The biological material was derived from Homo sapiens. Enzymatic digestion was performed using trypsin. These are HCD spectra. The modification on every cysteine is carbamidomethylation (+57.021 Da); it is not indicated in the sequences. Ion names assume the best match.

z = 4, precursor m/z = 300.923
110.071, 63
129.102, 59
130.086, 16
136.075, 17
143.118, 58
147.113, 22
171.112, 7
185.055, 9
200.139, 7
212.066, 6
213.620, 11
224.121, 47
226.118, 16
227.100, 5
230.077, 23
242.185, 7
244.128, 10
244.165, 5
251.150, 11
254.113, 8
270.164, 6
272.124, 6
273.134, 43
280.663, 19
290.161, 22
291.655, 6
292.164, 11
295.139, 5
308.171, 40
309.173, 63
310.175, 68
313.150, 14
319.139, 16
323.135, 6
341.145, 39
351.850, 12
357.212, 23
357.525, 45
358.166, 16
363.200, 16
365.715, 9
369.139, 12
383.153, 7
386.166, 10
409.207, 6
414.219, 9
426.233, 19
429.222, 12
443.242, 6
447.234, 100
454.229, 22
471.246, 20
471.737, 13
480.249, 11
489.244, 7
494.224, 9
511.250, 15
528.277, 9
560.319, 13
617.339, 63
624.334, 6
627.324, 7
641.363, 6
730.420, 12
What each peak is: 447.234 (y3); 310.175 (y2); 617.339 (y5); 110.071 (H immonium); 309.173 (y5²⁺); 129.102 (y1-H2O); 143.118 (int LG-CO); 224.121 (y3²⁺); 308.171 (int GIH); 230.077 (int DN); 357.212 (b3); 454.229 (b4-NH3); 147.113 (y1); 471.246 (y8-H2O²⁺); 280.663 (y4²⁺); 136.075 (Y immonium); 363.200 (y9³⁺); 130.086 (y1-NH3); 560.319 (y4); 471.737 (y8-NH3²⁺); 429.222 (y3-H2O); 730.420 (y6); 480.249 (y8²⁺); 292.164 (y2-H2O); 251.150 (int IH); 244.128 (int KD); 414.219 (y7-NH3²⁺); 365.715 (y6²⁺); 171.112 (int LG); 242.185 (b2); 624.334 (b6-NH3); 641.363 (b6)
Rank 1: LKDNLGIHYK
Est. probability: 99%
Share of listed intensity explained: 68%; Bonds covered: 9 of 9; Source protein: A-kinase anchor protein 9 (AKAP9, Q99996); Taxon: Homo sapiens; Measured neutral mass: 1199.663 Da